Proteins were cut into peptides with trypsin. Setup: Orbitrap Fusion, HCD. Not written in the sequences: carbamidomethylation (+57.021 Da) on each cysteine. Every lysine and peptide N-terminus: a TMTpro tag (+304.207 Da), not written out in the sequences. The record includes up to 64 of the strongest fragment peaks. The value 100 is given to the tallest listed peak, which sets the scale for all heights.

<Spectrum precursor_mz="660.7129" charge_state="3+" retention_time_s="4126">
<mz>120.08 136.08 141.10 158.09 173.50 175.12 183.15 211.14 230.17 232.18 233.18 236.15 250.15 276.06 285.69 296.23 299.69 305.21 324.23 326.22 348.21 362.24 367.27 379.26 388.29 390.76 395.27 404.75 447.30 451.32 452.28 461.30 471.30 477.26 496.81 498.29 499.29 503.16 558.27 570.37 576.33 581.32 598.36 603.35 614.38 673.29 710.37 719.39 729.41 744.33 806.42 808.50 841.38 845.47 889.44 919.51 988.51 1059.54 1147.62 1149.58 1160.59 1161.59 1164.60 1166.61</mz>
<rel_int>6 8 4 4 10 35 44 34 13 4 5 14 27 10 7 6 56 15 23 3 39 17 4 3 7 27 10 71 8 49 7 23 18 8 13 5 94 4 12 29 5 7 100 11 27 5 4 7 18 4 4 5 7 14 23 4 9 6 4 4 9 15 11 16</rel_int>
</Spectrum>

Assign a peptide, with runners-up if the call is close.
GHVPLLAVCDYK, 0.99

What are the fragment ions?
136.08 Y immonium; 183.15 int. PL-CO; 211.14 int. PL; 250.15 b(2)++; 276.06 int. CD; 299.69 b(3)++; 305.21 cleaved tag; 324.23 int. PLL; 348.21 b(4)++; 362.24 b(1); 395.27 int. PLLA; 404.75 b(5)++; 451.32 y(1); 461.30 b(6)++; 471.30 a(2); 496.81 b(7)++; 499.29 b(2); 570.37 a(3); 598.36 b(3); 614.38 y(2); 729.41 y(3); 808.50 b(5); 889.44 y(4); 988.51 y(5); 1059.54 y(6)

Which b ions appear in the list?
b1, b2, b3, b4, b5, b6 and b7.

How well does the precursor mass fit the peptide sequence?
Calculated m/z 660.7126 implies an error of +0.5 ppm.

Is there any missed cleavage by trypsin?
None were missed.

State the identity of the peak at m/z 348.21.
Identity of m/z 348.21: b(4)++ - the first 4 residues (GHVP), charge 2+.